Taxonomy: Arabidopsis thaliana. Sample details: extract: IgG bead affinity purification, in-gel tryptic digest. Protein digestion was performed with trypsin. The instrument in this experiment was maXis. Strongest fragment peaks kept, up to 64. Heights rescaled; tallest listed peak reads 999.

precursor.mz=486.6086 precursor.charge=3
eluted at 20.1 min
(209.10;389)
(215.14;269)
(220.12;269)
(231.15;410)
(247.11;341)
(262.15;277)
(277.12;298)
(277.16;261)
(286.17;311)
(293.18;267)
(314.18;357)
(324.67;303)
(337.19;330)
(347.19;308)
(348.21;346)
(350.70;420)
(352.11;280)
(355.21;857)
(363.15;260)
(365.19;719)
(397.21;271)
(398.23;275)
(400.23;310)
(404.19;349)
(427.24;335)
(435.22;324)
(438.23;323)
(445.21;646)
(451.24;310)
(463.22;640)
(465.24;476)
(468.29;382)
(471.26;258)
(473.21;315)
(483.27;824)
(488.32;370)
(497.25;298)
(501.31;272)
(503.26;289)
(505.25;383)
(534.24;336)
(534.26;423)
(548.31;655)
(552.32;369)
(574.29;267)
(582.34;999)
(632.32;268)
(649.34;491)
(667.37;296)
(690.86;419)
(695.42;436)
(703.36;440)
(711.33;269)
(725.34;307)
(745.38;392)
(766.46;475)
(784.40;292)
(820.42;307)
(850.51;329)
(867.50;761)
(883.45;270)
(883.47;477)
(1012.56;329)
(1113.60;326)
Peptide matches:
1) TKPTYTAIVQHAK (99%)
Calculated monoisotopic mass: 1456.8038 Da; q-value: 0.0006; Measured neutral mass: 1456.804 Da; Residues the ladder does not order: T1-Y5, H11-K13
Fragment annotation: 348.21 (y6^2), 355.21 (y3), 365.19 (int(VQH)), 463.22 (int(PTYT)), 483.27 (y4), 534.26 (int(PTYTA)), 552.32 (b10^2), 574.29 (b5-17), 582.34 (y5), 695.42 (y6), 745.38 (b7-18), 766.46 (y7), 867.50 (y8), 1012.56 (y9-18), 1113.60 (y10-18)